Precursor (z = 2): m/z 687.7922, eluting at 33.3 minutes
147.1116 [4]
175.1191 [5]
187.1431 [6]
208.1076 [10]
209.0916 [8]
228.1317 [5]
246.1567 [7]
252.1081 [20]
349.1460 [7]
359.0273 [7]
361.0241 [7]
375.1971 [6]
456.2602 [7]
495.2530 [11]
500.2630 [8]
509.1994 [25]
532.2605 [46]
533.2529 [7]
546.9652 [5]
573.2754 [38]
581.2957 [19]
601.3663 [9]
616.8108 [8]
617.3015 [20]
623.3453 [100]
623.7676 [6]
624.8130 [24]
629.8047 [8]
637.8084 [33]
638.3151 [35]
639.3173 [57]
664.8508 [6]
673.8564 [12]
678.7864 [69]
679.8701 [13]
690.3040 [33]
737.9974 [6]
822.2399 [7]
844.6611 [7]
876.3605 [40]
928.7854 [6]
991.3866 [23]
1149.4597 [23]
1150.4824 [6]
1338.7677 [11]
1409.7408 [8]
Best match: QPGTDGEGEEEAR
Conf.: very high, 99%
Other candidates: n/a
Mods: none
Formula: C53H83N17O26
Error: +0.2 ppm
Bond coverage: 8 of 12
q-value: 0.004
Precursor neutral mass: 1373.570 Da
Residues whose order the peaks leave open: G3-T4, G6-E7, G8-E10
Fragment matches: 175.1191 (y(1)) | 208.1076 (b(2)-H2O) | 209.0916 (b(2)-NH3) | 246.1567 (y(2)) | 375.1971 (y(3)) | 623.7676 (y(12)(2+)) | 678.7864 (parent-H2O(2+)) | 690.3040 (y(6)) | 876.3605 (y(8)) | 991.3866 (y(9)) | 1149.4597 (y(11))

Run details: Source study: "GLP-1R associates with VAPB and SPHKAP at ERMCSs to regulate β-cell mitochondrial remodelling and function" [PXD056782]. The sample is from Rattus norvegicus. The study asks how the activated GLP-1 receptor in pancreatic beta cells links to mitochondrial remodelling. Anti-FLAG co-immunoprecipitates from rat INS-1 832/3 cells stably expressing SNAP/FLAG-tagged human GLP-1R were analysed by label-free LC-MS/MS to define receptor interactors under vehicle versus brief agonist stimulation. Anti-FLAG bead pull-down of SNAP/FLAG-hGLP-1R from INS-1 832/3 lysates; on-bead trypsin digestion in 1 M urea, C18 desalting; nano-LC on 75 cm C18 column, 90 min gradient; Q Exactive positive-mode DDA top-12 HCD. Sample conditions: material: beta cell line (insulinoma cells); extract: anti-FLAG co-immunoprecipitate, on-bead tryptic digest. Protease for the digest: trypsin. MS instrument: Q Exactive | fragmentation: HCD.